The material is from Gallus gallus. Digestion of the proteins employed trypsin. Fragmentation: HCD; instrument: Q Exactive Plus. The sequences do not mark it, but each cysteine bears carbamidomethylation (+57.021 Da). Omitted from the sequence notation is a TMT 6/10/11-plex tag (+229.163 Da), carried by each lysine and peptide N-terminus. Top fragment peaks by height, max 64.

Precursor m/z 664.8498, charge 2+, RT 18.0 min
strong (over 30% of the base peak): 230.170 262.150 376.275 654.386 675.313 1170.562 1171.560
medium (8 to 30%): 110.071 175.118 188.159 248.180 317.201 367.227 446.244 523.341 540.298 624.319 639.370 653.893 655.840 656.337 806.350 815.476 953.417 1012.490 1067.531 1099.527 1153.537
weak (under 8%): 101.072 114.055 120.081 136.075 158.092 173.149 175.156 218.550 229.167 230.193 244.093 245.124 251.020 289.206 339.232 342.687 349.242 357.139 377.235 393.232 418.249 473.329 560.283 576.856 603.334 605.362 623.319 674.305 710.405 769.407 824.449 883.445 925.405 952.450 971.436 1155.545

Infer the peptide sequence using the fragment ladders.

The precursor is at m/z 664.8498, its charge is 2+, and its neutral mass is 1327.685 Da.

Series: y; read from: C-terminus; start: water plus a proton (19.018):
y1 376.275: +357.257 = K(+229.16)
y2 523.341: +147.066 = F
y3 654.386: +131.045 = M
y4 769.407: +115.021 = D
y5 883.445: +114.038 = N
y6 1012.490: +129.045 = E
Last y ion to MH+: 316.20 = S with the terminal +229.16

b ions in order from the N-terminus, measured from a proton (1.007):
b1 317.201: +316.194 = S with the terminal +229.16
b2 446.244: +129.043 = E
b3 560.283: +114.039 = N
b4 675.313: +115.030 = D
b5 806.350: +131.037 = M
b6 953.417: +147.067 = F
From the last b ion to the whole peptide (MH+ - H2O): 357.26 = K(+229.16)

The match is SENDMFK (calculated mass 1327.685 Da).

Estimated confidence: high
Explained peaks: immonium F = 120.08; tag ion = 230.17; a(1) = 289.21; b(1) = 317.20; y(1) = 376.28; a(2) = 418.25; b(2) = 446.24; y(2) = 523.34; b(3) = 560.28; y(3) = 654.39; precursor-H2O^2 = 655.84; precursor-NH3^2 = 656.34; b(4) = 675.31; y(4) = 769.41; b(5) = 806.35; y(5) = 883.45; b(6) = 953.42; y(6) = 1012.49